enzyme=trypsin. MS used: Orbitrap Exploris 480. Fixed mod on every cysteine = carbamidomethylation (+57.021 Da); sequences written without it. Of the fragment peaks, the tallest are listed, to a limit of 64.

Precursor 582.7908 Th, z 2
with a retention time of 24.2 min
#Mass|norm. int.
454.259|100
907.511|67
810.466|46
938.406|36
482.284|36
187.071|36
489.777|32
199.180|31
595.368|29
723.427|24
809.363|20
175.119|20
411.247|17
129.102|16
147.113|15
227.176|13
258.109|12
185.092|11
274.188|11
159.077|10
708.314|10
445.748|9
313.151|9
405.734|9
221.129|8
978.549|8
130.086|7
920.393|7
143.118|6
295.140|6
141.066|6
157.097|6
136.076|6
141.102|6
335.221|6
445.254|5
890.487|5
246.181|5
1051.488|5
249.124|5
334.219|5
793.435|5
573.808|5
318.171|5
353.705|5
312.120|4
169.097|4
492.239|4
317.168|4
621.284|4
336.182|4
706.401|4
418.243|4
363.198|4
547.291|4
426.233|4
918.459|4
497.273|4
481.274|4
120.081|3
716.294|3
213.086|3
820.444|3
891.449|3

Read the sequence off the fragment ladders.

Converting the precursor at m/z 582.7908 (2+) to neutral mass gives 1163.567 Da.

y ladder, read from the C-terminal end, beginning with water plus a proton (19.018):
y1 175.119: +156.101 = R
y3 363.198: +188.079 = possibly G + M, or S + T
y4 492.239: +129.041 = E
y5 621.284: +129.045 = E
y6 708.314: +87.030 = S
y7 809.363: +101.049 = T
y8 938.406: +129.043 = E
y9 1051.488: +113.082 = L/I
Whole peptide (MH+) minus the last y ion: 113.09 = L/I

Sequence with mass gaps: LLETSEE{188.079}R. Any L could be I.

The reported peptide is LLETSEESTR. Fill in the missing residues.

The gap of 188.079 is ST, calculated 188.080.
Whole peptide: calculated 1163.567 Da, measured 1163.567.

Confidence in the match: 0.99
What each peak is:
y1: 175.12
a2: 199.18
b2: 227.18
y3: 363.20
y4: 492.24
y5: 621.28
y6: 708.31
y7: 809.36
y8-H2O: 920.39
y8: 938.41
y9: 1051.49